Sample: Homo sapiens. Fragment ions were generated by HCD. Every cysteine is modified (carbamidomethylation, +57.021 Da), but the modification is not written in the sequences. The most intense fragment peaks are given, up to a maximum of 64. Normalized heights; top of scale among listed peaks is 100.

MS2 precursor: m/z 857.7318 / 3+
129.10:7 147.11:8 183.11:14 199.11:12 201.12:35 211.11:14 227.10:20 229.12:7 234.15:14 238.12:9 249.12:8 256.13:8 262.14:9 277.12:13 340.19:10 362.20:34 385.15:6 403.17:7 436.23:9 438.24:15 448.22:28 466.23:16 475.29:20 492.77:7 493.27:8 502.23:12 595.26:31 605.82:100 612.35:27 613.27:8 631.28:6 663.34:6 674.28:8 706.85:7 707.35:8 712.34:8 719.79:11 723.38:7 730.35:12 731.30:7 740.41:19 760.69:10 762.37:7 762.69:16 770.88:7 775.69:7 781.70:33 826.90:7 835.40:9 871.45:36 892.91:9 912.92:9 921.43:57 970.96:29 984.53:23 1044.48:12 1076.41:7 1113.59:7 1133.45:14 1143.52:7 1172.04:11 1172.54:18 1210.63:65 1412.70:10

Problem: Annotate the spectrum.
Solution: {"y(1)-18": 129.10, "y(1)": 147.11, "int PT": 199.11, "a(2)": 201.12, "b(2)-18": 211.11, "int PE": 227.10, "b(2)": 229.12, "y(2)": 234.15, "int GPT-18": 238.12, "int GPT": 256.13, "int PEL": 340.19, "y(4)": 362.20, "int GPTM[Oxidation]": 403.17, "y(8)^2+": 436.23, "b(5)-18": 466.23, "y(5)": 475.29, "y(9)^2+": 492.77, "int ELMQ": 502.23, "y(11)^2+": 605.82, "y(6)": 612.35, "b(6)-18": 613.27, "b(6)": 631.28, "y(13)^2+": 706.85, "y(13)^2+ isotope": 707.35, "b(7)-18": 712.34, "y(7)-17": 723.38, "b(7)": 730.35, "y(7)": 740.41, "y(14)-17^2+": 762.37, "y(21)^3+": 762.69, "y(14)^2+": 770.88, "y(22)^3+": 781.70, "y(15)^2+": 835.40, "y(8)": 871.45, "y(16)^2+": 892.91, "y(17)-17^2+": 912.92, "y(17)^2+": 921.43, "y(18)^2+": 970.96, "y(9)": 984.53, "y(19)^2+": 1044.48, "y(21)^2+": 1143.52, "y(22)^2+": 1172.04, "y(22)^2+ isotope": 1172.54, "y(11)": 1210.63, "y(13)": 1412.70}

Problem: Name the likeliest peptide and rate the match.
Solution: EVGPTM[Oxidation]VGDEQSDPELMQHLGASK
Reliability: high, 99%
Alternative assignments: none close